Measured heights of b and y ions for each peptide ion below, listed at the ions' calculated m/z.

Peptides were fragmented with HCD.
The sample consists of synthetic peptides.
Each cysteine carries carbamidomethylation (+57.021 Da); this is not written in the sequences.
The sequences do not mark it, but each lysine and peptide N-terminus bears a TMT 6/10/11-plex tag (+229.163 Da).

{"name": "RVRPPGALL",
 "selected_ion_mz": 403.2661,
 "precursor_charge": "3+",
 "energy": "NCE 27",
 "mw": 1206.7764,
 "mzs": [482.306, 538.848, 132.102, 446.788, 245.186, 321.224, 193.639, 567.350],
 "intensities": [100, 65, 38, 10, 8, 4, 2, 2],
 "assignment": ["b7^2", "b8^2", "y1", "b6^2", "y2", "b3^2", "b1^2", "y6"]}

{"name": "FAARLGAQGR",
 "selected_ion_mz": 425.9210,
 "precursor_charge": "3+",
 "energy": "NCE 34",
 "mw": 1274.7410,
 "mzs": [488.258, 601.342, 551.322, 448.276, 338.211, 458.782, 175.119, 522.811, 519.313, 450.262, 431.236, 360.199, 377.239, 232.140, 423.263, 414.744, 301.174, 379.225, 180.603],
 "intensities": [100, 52, 49, 43, 40, 36, 34, 34, 33, 29, 25, 22, 16, 10, 10, 9, 5, 2, 1],
 "assignment": ["y5", "y6", "b9^2", "b2", "b4^2", "b7^2", "y1", "b8^2", "b3", "y9^2", "y4", "y3", "b1", "y2", "b6^2", "y8^2", "y6^2", "y7^2", "y3^2"]}

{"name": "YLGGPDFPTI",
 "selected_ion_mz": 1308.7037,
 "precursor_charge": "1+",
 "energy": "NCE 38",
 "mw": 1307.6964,
 "mzs": [393.234, 832.440, 506.318, 563.339, 620.361, 330.202, 979.509, 233.150, 477.271, 717.413, 1177.609],
 "intensities": [100, 99, 46, 40, 36, 17, 8, 7, 2, 2, 1],
 "assignment": ["b1", "b6", "b2", "b3", "b4", "y3", "b7", "y2", "y4", "b5", "b9"]}

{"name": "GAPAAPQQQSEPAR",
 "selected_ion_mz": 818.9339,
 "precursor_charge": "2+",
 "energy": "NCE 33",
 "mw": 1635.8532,
 "mzs": [358.229, 597.356, 343.209, 1279.639, 1040.512, 526.319, 287.192, 175.119, 1294.659, 640.323, 1111.549, 822.467, 520.760, 950.526, 472.251, 559.283, 815.401, 687.342, 1078.584, 1165.616, 1182.586, 1350.676, 1462.749, 455.282, 556.278, 675.842, 943.459],
 "intensities": [100, 51, 45, 40, 30, 24, 21, 13, 12, 11, 8, 6, 5, 5, 4, 4, 4, 3, 3, 3, 3, 3, 3, 2, 2, 2, 1],
 "assignment": ["b2", "b5", "y3", "y12", "y9", "b4", "b1", "y1", "b11", "y12^2", "y10", "b7", "y9^2", "b8", "y4", "y5", "y7", "y6", "b9", "b10", "y11", "y13", "b13", "b3", "y10^2", "y13^2", "y8"]}

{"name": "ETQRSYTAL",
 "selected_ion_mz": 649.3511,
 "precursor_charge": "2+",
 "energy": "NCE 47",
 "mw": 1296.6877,
 "mzs": [359.213, 460.260, 588.319, 372.714, 132.102, 203.139, 416.230, 939.489, 710.383, 583.804, 497.761, 548.285, 838.442, 1095.563, 304.187],
 "intensities": [100, 80, 66, 48, 40, 27, 24, 20, 10, 8, 7, 7, 6, 4, 3],
 "assignment": ["b1", "b2", "b3", "b4^2", "y1", "y2", "b5^2", "y8", "y6", "b8^2", "b6^2", "b7^2", "y7", "b7", "y3"]}

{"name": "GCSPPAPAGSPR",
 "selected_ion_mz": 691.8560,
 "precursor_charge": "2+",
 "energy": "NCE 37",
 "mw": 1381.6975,
 "mzs": [849.458, 534.254, 799.397, 447.222, 584.315, 936.490, 752.405, 1111.540, 272.172, 287.192, 175.119, 967.487, 1096.520, 425.233, 1024.508, 416.225, 655.352, 359.204, 631.307, 292.661, 487.262, 728.360],
 "intensities": [100, 82, 79, 42, 31, 28, 26, 24, 19, 18, 14, 14, 14, 13, 13, 7, 6, 5, 4, 2, 2, 2],
 "assignment": ["y9", "b3", "b6", "b2", "y6", "y10", "y8", "b10", "y2", "b1", "y1", "b8", "y11", "y9^2", "b9", "y4", "y7", "y3", "b4", "y6^2", "y5", "b5"]}

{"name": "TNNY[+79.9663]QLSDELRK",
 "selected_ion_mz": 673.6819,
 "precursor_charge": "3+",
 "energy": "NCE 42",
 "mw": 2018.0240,
 "mzs": [376.276, 387.755, 559.304, 323.234, 445.261, 331.218, 802.333, 488.785, 930.392, 774.503, 976.562, 545.327, 645.461, 1245.535, 844.914, 1089.646, 266.692, 787.893, 609.356, 730.871, 889.530, 1043.476, 1217.705, 532.377, 1374.578],
 "intensities": [100, 99, 78, 71, 45, 30, 25, 22, 22, 15, 14, 12, 10, 10, 9, 8, 7, 7, 6, 5, 5, 4, 4, 3, 3],
 "assignment": ["y1", "y4^2", "b3", "y3^2", "b2", "b1", "b4", "y6^2", "b5", "y4", "y6", "y7^2", "y3", "b8", "y11^2", "y7", "y2^2", "y10^2", "y8^2", "y9^2", "y5", "b6", "y8", "y2", "b9"]}